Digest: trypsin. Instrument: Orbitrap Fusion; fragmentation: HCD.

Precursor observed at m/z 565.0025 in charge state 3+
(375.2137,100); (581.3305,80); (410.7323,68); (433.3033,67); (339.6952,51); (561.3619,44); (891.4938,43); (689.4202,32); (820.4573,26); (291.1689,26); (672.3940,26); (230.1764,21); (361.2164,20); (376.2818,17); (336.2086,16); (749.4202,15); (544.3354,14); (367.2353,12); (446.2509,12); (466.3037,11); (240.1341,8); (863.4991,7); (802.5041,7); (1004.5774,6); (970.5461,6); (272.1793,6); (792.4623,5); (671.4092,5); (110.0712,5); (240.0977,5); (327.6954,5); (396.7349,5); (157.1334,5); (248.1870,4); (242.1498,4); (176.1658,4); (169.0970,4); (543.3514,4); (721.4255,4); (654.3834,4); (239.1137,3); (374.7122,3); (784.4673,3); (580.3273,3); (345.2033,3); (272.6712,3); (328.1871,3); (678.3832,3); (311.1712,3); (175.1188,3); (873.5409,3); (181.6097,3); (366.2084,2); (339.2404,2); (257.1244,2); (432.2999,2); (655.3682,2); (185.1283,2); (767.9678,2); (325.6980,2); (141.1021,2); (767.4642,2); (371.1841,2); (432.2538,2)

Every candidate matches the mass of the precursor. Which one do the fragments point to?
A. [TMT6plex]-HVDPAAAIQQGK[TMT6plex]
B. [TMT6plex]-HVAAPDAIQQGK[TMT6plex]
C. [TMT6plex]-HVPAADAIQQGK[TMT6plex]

Best fit: A

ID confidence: 99%
Fragment ions: 110.0712 [immonium H] | 141.1021 [int PA-CO] | 157.1334 [int AI-CO] | 169.0970 [int PA] | 185.1283 [int AI] | 240.1341 [int PAA] | 242.1498 [int IQ] | 257.1244 [int QQ] | 272.6712 [y3-NH3++] | 291.1689 [b3++] | 311.1712 [int PAAA] | 339.2404 [a1] | 339.6952 [b4++] | 366.2084 [b5-H2O++] | 367.2353 [b1] | 375.2137 [b5++] | 376.2818 [y1] | 410.7323 [b6++] | 433.3033 [y2] | 446.2509 [b7++] | 466.3037 [b2] | 543.3514 [y3-H2O] | 544.3354 [y3-NH3] | 561.3619 [y3] | 581.3305 [b3] | 655.3682 [y11-NH3++] | 671.4092 [y4-H2O] | 672.3940 [y4-NH3] | 678.3832 [b4] | 689.4202 [y4] | 721.4255 [a5] | 749.4202 [b5] | 792.4623 [a6] | 802.5041 [y5] | 820.4573 [b6] | 863.4991 [a7] | 873.5409 [y6] | 891.4938 [b7] | 1004.5774 [b8]